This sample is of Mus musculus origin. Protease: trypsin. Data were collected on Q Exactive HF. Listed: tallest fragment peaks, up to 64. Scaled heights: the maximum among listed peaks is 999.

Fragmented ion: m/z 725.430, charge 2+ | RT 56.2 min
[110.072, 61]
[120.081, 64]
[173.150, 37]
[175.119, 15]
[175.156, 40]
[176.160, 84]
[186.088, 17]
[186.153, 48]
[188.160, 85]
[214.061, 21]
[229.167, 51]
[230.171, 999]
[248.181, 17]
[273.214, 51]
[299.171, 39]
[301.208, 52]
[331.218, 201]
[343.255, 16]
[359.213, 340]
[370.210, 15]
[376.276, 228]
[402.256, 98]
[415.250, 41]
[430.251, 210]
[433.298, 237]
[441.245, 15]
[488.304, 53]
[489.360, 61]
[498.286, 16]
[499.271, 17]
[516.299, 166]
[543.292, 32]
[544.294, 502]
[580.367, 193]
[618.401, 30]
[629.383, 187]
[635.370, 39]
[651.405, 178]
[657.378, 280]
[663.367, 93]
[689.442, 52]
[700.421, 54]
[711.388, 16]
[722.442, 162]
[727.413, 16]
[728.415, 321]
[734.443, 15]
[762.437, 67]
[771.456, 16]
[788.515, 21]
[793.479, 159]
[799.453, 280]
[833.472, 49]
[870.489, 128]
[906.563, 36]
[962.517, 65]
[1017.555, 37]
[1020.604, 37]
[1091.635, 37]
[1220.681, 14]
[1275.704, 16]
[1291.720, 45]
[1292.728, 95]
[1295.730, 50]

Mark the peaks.
y1 +K[TMT6plex] 376.276, y2 +G 433.298, y3 +F 580.367, y4 +A 651.405, y5 +A 722.442, y6 +A 793.479, y7 +L 906.563, y8 +N 1020.604, y9 +A 1091.635, b1 +[TMT6plex]-E 359.213, b2 +A 430.251, b3 +N 544.294, b4 +L 657.378, b5 +A 728.415, b6 +A 799.453, b7 +A 870.489, b8 +F 1017.555, b5-NH3 711.388, a1 331.218, a2 402.256, a3 516.299, a4 629.383, a5 700.421, a6 771.456, AN internal 186.088, ANL internal 299.171, ANLA internal 370.210, F immonium 120.081, whole tag 230.171

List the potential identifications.
[TMT6plex]-EANLAAAFGK[TMT6plex] (confidence 0.99)

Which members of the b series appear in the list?
b1, b2, b3, b4, b5, b6, b7 and b8.

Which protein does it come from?
Dihydrolipoyl dehydrogenase, mitochondrial (Dld, O08749), residues 496 to 505.

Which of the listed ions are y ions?
y1, y2, y3, y4, y5, y6, y7, y8 and y9.

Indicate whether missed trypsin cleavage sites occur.
No missed cleavages.